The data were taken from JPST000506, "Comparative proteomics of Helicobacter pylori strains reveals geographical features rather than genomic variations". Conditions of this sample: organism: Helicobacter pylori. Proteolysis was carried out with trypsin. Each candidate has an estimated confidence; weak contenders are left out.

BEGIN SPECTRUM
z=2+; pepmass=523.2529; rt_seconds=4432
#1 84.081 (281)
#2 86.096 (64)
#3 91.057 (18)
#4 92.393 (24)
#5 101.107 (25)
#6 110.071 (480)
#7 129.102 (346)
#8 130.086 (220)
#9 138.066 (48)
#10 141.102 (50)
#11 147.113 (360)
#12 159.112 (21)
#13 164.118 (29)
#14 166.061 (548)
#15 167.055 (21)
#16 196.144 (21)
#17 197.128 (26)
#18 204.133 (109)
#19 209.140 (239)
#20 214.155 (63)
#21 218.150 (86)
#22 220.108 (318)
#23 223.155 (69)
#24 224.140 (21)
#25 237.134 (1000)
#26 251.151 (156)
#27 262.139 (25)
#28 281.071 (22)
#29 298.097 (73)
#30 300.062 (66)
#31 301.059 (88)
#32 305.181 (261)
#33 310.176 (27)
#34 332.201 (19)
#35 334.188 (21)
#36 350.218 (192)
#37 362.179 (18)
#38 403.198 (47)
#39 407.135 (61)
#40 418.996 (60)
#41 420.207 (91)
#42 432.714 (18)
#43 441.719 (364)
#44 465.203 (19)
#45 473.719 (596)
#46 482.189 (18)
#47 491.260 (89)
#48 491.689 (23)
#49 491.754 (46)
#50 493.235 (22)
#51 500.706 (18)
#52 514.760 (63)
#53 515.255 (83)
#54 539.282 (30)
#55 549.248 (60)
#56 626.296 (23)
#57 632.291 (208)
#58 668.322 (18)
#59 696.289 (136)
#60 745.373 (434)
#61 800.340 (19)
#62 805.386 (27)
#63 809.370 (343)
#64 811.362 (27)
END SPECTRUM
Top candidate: VHLM(ox)EDSAK, very high
PTMs: oxidation on M4
Monoisotopic mass: 1044.4910 Da
Precursor mass error: +0.2 ppm
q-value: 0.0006
Order not shown by the fragments: none
Explained peaks:
| m/z | ion |
|---|---|
| 84.081 | imm K-NH3 |
| 86.096 | imm L/I |
| 101.107 | imm K |
| 110.071 | imm H |
| 129.102 | y1-H2O |
| 130.086 | y1-NH3 |
| 147.113 | y1 |
| 209.140 | a2 |
| 218.150 | y2 |
| 223.155 | int(HL-CO) |
| 237.134 | b2 |
| 251.151 | int(HL) |
| 305.181 | y3 |
| 350.218 | b3 |
| 420.207 | y4 |
| 441.719 | y8-CH4SO 2+ |
| 465.203 | y8-NH3 2+ |
| 473.719 | y8 2+ |
| 549.248 | y5 |
| 626.296 | b5 |
| 632.291 | y6-CH4SO |
| 696.289 | y6 |
| 745.373 | y7-CH4SO |
| 809.370 | y7 |